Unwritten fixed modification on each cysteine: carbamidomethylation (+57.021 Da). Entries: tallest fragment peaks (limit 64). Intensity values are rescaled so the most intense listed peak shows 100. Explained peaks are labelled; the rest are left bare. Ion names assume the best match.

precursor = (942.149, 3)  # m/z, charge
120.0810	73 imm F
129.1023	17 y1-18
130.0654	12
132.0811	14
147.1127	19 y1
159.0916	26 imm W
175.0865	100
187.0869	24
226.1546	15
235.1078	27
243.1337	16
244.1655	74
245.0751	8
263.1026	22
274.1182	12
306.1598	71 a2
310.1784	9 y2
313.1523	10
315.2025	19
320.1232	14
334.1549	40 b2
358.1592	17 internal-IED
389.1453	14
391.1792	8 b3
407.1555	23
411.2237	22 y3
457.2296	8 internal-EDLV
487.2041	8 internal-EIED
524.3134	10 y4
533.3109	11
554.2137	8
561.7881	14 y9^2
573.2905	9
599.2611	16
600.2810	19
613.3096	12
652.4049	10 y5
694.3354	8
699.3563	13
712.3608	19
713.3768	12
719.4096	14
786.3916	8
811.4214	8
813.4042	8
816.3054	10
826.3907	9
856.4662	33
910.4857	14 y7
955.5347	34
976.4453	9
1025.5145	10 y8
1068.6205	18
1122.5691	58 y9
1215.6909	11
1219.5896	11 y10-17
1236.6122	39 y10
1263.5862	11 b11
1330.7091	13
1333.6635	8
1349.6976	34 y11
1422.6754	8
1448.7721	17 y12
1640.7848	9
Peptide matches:
#1 FWGSSVIEIEDLVINPDEEKITYK, very high, 99%
Modifications: none
Calculated monoisotopic mass: 2823.4218 Da
Explained intensity: 43%
Cleavages seen: 14 of 23
Order taken from the database: F1-W2, S4-D11
Further peaks fit a co-eluting peptide: DFGSFDFIVHSVAFAPK [z=2] - y2 244.17, b2 263.10, y3 315.20, b3 320.12, b4 407.16, y5 533.31, y7 719.41, y8 856.47, y9 955.53, y10 1068.62, y11 1215.69, y12 1330.71, b13 1422.68, b15 1640.78

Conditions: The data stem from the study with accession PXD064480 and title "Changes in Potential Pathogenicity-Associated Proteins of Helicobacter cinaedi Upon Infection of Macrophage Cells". Species sampled: Helicobacter cinaedi CCUG 18818 = ATCC BAA-847. The sample: strain: ATCC BAA-847. Proteolysis: trypsin. The peptides were measured on Q Exactive HF.